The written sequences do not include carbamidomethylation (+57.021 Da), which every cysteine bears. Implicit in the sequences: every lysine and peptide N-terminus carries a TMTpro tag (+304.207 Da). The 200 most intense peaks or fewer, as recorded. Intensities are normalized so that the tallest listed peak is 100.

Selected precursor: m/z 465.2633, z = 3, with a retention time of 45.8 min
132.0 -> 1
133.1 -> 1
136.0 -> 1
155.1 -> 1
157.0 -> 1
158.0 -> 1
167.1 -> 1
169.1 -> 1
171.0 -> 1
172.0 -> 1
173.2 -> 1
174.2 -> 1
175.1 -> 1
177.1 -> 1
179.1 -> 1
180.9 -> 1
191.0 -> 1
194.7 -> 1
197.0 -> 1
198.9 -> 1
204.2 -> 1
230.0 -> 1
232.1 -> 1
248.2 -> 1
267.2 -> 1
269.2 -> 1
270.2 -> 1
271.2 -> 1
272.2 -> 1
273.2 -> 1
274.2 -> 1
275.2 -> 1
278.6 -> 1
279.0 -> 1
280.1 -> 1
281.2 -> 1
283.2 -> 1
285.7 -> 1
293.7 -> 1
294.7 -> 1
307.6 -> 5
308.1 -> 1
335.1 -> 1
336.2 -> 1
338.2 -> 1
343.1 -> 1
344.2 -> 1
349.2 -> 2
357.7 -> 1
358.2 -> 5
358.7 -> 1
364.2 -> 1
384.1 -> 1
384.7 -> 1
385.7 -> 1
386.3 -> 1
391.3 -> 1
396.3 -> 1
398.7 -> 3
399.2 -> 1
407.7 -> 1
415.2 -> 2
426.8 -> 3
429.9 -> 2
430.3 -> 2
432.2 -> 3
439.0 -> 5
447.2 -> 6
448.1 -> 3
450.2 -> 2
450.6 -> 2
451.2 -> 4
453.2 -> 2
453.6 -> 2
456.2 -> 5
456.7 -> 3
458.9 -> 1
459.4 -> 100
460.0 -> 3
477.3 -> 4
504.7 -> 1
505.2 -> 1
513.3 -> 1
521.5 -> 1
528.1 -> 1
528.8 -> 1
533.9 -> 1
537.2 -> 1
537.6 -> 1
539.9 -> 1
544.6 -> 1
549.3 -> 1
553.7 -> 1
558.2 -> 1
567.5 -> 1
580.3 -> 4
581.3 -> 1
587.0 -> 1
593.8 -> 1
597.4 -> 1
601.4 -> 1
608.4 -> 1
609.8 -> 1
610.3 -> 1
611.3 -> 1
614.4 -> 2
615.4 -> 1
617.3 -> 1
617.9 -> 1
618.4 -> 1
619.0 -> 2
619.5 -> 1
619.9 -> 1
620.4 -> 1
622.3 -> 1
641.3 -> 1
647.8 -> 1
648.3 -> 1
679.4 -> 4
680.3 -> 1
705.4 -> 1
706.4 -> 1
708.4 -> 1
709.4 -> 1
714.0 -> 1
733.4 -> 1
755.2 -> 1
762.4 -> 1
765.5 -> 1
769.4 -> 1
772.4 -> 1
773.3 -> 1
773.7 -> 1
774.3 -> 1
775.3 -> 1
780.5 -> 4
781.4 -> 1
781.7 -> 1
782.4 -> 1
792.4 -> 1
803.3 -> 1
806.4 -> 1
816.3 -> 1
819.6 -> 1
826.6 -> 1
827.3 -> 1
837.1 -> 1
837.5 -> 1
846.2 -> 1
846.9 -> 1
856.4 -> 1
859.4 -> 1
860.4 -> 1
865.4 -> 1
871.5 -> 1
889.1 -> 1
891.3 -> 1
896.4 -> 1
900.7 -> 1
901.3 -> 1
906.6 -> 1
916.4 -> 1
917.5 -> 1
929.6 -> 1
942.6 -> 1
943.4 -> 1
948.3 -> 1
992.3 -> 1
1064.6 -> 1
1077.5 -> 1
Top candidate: TAHTVEYIR (confidence 0.99)
PTMs: only the fixed ones; Elemental formula: C56[13C]7H101N15[15N]2O18; Matched intensity: 16%; Backbone bonds with an ion: 5 of 8; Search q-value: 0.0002; Protein: Hemoglobin-like protein HbO (KY5_5083, A0A291QEE9); Location: 2-10; Protein's organism: Streptomyces formicae; Order not fixed by the main ion series: T1-A2, Y7-R9
Ion assignments:
m/z 451.2: y3
m/z 580.3: y4
m/z 679.4: y5
m/z 780.5: y6
m/z 477.3: b2
m/z 307.6: b3++
m/z 358.2: b4++
m/z 349.2: b4-H2O++
m/z 398.7: b5-H2O++
m/z 581.3: y4 isotope
m/z 680.3: y5 isotope
m/z 781.4: y6 isotope

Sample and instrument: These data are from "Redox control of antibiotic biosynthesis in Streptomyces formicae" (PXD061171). Organism of origin: Streptomyces formicae. Conditions of this sample: material: whole-cell biomass; medium: SFM agar; time: 5 days growth. The digest was prepared with trypsin. Data were collected with CID fragmentation on Orbitrap Eclipse. Fragment masses are of low resolution, good to about 0.5 m/z.